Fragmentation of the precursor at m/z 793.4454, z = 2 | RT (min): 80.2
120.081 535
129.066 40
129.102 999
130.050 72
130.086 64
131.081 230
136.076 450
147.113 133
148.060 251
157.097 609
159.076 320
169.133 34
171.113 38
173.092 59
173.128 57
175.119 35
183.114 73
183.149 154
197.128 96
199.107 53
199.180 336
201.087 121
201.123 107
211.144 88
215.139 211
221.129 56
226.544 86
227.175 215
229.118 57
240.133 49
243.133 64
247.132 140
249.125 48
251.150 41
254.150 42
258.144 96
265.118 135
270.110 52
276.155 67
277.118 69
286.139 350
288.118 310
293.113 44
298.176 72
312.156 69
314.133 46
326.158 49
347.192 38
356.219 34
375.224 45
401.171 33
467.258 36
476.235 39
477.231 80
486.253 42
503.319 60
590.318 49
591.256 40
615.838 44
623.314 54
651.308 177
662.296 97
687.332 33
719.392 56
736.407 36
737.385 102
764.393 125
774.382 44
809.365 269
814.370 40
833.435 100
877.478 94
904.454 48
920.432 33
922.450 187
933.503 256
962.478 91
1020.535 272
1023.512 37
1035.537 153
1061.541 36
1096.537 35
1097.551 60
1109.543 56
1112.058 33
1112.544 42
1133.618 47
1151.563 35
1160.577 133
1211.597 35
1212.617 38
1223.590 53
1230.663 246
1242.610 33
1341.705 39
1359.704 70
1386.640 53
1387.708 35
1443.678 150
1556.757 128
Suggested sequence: IIEPISPVFIGSGEK
Conf.: 90%
Other candidates: IIEPLSPVFIGSGEK, probability 10%
Modifications: none
Elemental formula: C74H120N16O22
Monoisotopic mass: 1584.8763 Da
Precursor error: -0.0 ppm
Explained intensity: 33%
Source protein: CRISPR system Cms protein Csm5 (Ferpe_1550, H9UDM4)
Protein positions: 12-26
Protein's organism: Fervidobacterium pennivorans
Cleavage: one end was not made by the enzyme
Order taken from the database: P7-V8, G11-G13
Ions assigned, taking the likeliest candidate:
120.081 → immonium F
129.102 → y1-H2O+
130.086 → y1-NH3+
147.113 → y1+
199.180 → a2+
227.175 → b2+
258.144 → y2-H2O+
276.155 → y2+
298.176 → int PIS
356.219 → b3+
467.258 → y9++
477.231 → y5+
590.318 → y6+
615.838 → y12++
737.385 → y7+
933.503 → y9+
1020.535 → y10+
1133.618 → y11+
1230.663 → y12+
1341.705 → y13-H2O+
1359.704 → y13+

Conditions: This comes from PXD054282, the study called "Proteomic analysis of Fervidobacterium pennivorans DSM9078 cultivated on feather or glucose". The sample originates from Fervidobacterium pennivorans DSM 9078. Conditions of this sample: strain: DSM 9078; genome: CP003260. Proteolysis: trypsin. Acquisition was done on Orbitrap Exploris 480.